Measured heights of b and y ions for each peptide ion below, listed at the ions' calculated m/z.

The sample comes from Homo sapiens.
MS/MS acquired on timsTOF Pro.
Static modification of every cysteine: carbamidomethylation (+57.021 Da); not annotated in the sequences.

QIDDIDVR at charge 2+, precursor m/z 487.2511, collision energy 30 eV
274.1874 | 72 (y2)
389.2143 | 100 (y3)
502.2984 | 46 (y4)
617.3253 | 34 (y5)
732.3522 | 59 (y6)
845.4363 | 33 (y7)

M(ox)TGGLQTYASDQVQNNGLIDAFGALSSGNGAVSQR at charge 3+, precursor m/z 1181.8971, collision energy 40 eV
390.2096 | 28 (y3)
489.2780 | 64 (y4)
617.3365 | 66 (y6)
868.3870 | 52 (b8)
939.4241 | 100 (b9)
1075.5491 | 73 (y11)
1203.6077 | 42 (y13)

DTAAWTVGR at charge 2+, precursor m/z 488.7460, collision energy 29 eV
288.1190 | 26 (b3)
331.2088 | 21 (y3)
359.1561 | 20 (b4)
432.2565 | 22 (y4)
545.2354 | 22 (b5)
618.3358 | 39 (y5)
689.3729 | 49 (y6)
760.4100 | 100 (y7)

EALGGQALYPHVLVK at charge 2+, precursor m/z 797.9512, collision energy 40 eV
359.2653 | 60 (y3)
428.2140 | 77 (b5)
458.3337 | 35 (y4)
595.3926 | 13 (y5)
627.3097 | 53 (b7)
692.4454 | 100 (y6)
740.3937 | 17 (b8)
855.5087 | 45 (y7)
903.4570 | 35 (b9)
968.5928 | 54 (y8)
1039.6299 | 45 (y9)
1137.5687 | 17 (b11)
1167.6885 | 49 (y10)
1224.7100 | 23 (y11)
1236.6372 | 38 (b12)
1281.7314 | 51 (y12)
1349.7212 | 25 (b13)

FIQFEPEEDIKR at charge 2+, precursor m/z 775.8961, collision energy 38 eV
261.1598 | 62 (b2)
389.2183 | 56 (b3)
416.2980 | 48 (y3)
531.3250 | 68 (y4)
536.2867 | 80 (b4)
660.3675 | 60 (y5)
665.3293 | 59 (b5)
789.4101 | 69 (y6)
886.4629 | 100 (y7)
1015.5055 | 85 (y8)
1162.5739 | 44 (y9)
1290.6324 | 26 (y10)

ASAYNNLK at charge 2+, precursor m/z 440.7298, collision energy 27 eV
260.1969 | 58 (y2)
374.2398 | 50 (y3)
488.2827 | 68 (y4)
651.3461 | 100 (y5)
722.3832 | 55 (y6)
809.4152 | 35 (y7)

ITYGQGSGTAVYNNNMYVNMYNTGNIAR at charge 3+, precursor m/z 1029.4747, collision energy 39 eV
435.2238 | 41 (b4)
473.2831 | 50 (y4)
530.3045 | 45 (y5)
563.2824 | 52 (b5)
577.2746 | 100 (y10²⁺)
620.3038 | 65 (b6)
631.3522 | 67 (y6)
707.3359 | 16 (b7)
708.3405 | 80 (y12²⁺)
745.3951 | 49 (y7)
764.3574 | 42 (b8)
865.4050 | 57 (b9)
908.4584 | 71 (y8)
936.4421 | 43 (b10)
944.9250 | 72 (y16²⁺)
1035.5105 | 27 (b11)
1039.4989 | 43 (y9)
1075.9910 | 61 (y18²⁺)
1153.5419 | 67 (y10)
1252.6102 | 53 (y11)
1262.5708 | 25 (y23²⁺)
1415.6736 | 19 (y12)
1671.7432 | 43 (b16)

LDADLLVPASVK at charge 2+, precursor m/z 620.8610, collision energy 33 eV
300.1554 | 80 (b3)
333.2133 | 51 (y3)
415.1823 | 100 (b4)
501.3031 | 32 (y5)
528.2664 | 41 (b5)
600.3715 | 44 (y6)
641.3505 | 52 (b6)
713.4556 | 31 (y7)
826.5397 | 32 (y8)
941.5666 | 33 (y9)
1012.6037 | 36 (y10)
1127.6306 | 19 (y11)

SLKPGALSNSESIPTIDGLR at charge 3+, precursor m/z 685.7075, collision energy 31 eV
345.2245 | 19 (y3)
386.2216 | 41 (y7²⁺)
460.2514 | 42 (y4)
478.2640 | 49 (b10²⁺)
554.3297 | 16 (b6)
573.3355 | 40 (y5)
586.3013 | 53 (b12²⁺)
642.8433 | 28 (b13²⁺)
651.3384 | 30 (y12²⁺)
667.4138 | 23 (b7)
674.3832 | 22 (y6)
751.3965 | 20 (y14²⁺)
754.4457 | 32 (b8)
771.4359 | 100 (y7)
815.4258 | 10 (y16²⁺)
868.4887 | 15 (b9)
884.4598 | 28 (b18²⁺)
884.5200 | 22 (y8)
955.5207 | 20 (b10)
971.5520 | 14 (y9)
984.5416 | 18 (y19²⁺)
1084.5634 | 12 (b11)
1171.5953 | 43 (b12)
1284.6794 | 20 (b13)

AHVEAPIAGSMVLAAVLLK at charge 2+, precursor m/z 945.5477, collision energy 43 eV
308.1717 | 25 (b3)
437.2143 | 75 (b4)
508.2514 | 100 (b5)
718.3882 | 46 (b7)
789.4254 | 86 (b8)
846.4468 | 81 (b9)
1101.6700 | 17 (y11)
1172.7072 | 47 (y12)
1382.8440 | 29 (y14)
1681.9921 | 28 (y17)